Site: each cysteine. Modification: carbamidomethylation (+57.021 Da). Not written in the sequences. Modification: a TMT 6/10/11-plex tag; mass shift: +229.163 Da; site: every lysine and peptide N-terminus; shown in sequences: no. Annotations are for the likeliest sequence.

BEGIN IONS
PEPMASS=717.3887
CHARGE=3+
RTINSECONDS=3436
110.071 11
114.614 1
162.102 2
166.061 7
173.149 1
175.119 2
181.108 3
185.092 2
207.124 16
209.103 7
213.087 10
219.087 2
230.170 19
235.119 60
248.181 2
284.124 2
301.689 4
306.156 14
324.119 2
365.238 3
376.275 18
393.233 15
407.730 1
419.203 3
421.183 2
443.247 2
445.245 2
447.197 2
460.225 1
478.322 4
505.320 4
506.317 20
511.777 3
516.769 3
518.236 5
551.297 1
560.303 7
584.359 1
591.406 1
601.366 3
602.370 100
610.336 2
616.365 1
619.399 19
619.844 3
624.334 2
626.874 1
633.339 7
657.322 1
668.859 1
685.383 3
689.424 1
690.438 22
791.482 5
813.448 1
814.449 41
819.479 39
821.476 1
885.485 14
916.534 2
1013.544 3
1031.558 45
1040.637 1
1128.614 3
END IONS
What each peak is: {"110.07": "imm(H)", "181.11": "internal-HA-CO", "185.09": "internal-PD-CO", "207.12": "internal-PH-CO", "209.10": "internal-HA", "213.09": "internal-PD", "230.17": "tag ion", "235.12": "internal-PH", "284.12": "internal-APD", "301.69": "y(3)^2", "306.16": "internal-PHA", "365.24": "a(1)", "376.28": "y(1)", "393.23": "b(1)", "407.73": "y(5)^2", "421.18": "internal-DPHA", "443.25": "y(6)^2", "447.20": "internal-PDPH", "478.32": "a(2)", "505.32": "y(2)", "506.32": "b(2)", "511.78": "y(7)^2", "518.24": "internal-PDPHA", "551.30": "y(8)-H2O^2", "560.30": "y(8)^2", "584.36": "y(3)-H2O", "591.41": "a(3)", "602.37": "y(3)", "619.40": "b(3)", "624.33": "b(9)-H2O^2", "633.34": "b(9)^2", "668.86": "b(10)^2", "690.44": "b(4)", "791.48": "a(5)", "814.45": "y(5)", "819.48": "b(5)", "885.49": "y(6)", "916.53": "b(6)", "1013.54": "b(7)-H2O", "1031.56": "b(7)", "1128.61": "b(8)"}
Match: YILAEPDPHAPDPEK (prob. 0.99)
Formula: C93[13C]8H154N20[15N]2O29
Theoretical neutral mass: 2149.1461 Da
Mass error: -0.9 ppm
Intensity explained: 92%
Measured neutral mass: 2149.144 Da

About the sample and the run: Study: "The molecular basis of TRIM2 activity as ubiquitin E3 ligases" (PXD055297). Species in the dataset: Homo sapiens and Mus musculus. Experimental condition: method: TMT isobaric labelling, high pH reversed-phase fractionation, nanoLC-MS/MS DDA; fraction: fraction 10. Proteolysis: trypsin. Tandem mass spectra were obtained by HCD.